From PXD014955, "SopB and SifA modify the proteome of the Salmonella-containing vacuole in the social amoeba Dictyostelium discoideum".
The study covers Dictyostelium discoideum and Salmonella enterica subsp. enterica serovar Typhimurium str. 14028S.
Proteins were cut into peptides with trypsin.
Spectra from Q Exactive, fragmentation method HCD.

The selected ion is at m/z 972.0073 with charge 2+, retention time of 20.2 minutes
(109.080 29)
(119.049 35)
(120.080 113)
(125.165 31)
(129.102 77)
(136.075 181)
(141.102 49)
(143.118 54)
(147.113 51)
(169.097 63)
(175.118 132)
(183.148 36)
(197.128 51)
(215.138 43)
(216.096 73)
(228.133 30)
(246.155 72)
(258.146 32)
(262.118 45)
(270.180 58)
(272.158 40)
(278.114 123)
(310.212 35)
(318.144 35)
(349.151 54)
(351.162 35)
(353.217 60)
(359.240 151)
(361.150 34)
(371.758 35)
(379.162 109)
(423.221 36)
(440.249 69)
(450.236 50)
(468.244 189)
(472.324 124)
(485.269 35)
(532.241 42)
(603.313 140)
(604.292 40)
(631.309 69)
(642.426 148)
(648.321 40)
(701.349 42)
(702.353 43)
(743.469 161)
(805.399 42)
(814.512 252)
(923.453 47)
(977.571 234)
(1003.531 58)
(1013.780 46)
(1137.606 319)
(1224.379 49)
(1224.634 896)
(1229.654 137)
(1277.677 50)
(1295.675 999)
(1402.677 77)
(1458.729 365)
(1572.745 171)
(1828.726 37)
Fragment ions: 175.118 [y1], 246.155 [y2], 359.240 [y3], 472.324 [y4], 642.426 [y6], 743.469 [y7], 814.512 [y8], 977.571 [y9], 1137.606 [y10], 1224.634 [y11], 1295.675 [y12], 1458.729 [y13], 270.180 [b3], 485.269 [b5], 1277.677 [y12-H2O], 353.217 [b4-H2O], 468.244 [b5-NH3], 631.309 [b6-NH3], 701.349 [b7-H2O], 129.102 [a2], 197.128 [internal-LT-H2O], 215.138 [internal-LT], 216.096 [internal-TN], 272.158 [internal-GLT], 278.114 [internal-NY], 349.151 [internal-NYA], 361.150 [internal-TNY-H2O], 379.162 [internal-TNY], 136.075 [Y immonium]
Peptide: VGLTNYASC(cam)YATGLLLAR
Probability: 99%
Mods: carbamidomethylation on C9
Formula: C86H139N23O26S
Monoisotopic mass: 1941.9982 Da
Precursor error: +0.9 ppm
Cleavages seen: 13 of 17
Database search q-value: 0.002
Protein's organism: Dictyostelium discoideum
Residues the ladder does not order: V1-L3, T4-N5, G13-L14